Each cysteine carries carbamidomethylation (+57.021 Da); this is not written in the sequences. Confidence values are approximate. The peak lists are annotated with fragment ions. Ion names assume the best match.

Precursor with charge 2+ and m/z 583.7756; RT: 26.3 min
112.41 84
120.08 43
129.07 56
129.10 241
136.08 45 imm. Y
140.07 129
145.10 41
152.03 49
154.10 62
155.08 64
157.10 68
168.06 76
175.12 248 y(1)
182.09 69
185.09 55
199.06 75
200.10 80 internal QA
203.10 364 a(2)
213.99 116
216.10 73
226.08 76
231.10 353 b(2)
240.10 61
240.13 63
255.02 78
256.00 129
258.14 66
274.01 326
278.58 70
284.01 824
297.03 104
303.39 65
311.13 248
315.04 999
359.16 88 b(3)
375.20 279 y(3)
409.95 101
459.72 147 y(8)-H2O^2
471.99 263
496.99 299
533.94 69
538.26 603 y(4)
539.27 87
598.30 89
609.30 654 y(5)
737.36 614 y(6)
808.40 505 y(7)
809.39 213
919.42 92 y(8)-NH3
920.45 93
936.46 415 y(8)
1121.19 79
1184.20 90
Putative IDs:
  TEQAQAYAER, 99%
Elemental formula: C48H75N15O19
Bond coverage: 7 of 9
Taxon: Homo sapiens
Residues the ladder does not order: T1-E2, A8-E9

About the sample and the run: Organism of origin: Homo sapiens. Precursor fragmentation: HCD.